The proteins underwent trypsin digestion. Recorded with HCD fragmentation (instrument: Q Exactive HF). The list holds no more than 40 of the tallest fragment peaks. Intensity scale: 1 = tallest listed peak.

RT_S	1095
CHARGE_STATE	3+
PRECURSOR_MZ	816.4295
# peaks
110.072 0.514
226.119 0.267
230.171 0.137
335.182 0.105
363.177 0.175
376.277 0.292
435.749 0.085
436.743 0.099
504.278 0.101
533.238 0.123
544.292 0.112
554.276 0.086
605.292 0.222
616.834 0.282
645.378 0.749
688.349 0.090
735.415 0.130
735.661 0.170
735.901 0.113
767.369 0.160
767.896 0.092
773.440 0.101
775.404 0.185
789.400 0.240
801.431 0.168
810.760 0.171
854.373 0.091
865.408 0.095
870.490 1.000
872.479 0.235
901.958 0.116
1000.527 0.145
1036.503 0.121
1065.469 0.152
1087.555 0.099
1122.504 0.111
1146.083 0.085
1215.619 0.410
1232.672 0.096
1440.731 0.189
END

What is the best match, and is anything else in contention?
[TMT6plex]-GEQGSLAQSQPQHPQPGDK[TMT6plex]
Conf.: 0.99

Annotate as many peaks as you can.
{"imm. H": 110.072, "int. QP": 226.119, "intact tag": 230.171, "int. PQH": 363.177, "y1": 376.277, "y6^2": 435.749, "y7^2": 504.278, "b3": 544.292, "y9^2": 616.834, "y4": 645.378, "b5": 688.349, "y5": 773.440, "b13^2": 789.400, "b6": 801.431, "parent-NH3^3": 810.760, "y6": 870.490, "b15^2": 901.958, "b8": 1000.527, "b18^2": 1036.503, "b9": 1087.555, "b10": 1215.619, "y9": 1232.672, "b12": 1440.731}

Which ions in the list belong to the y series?
y1, y4, y5, y6, y7 and y9.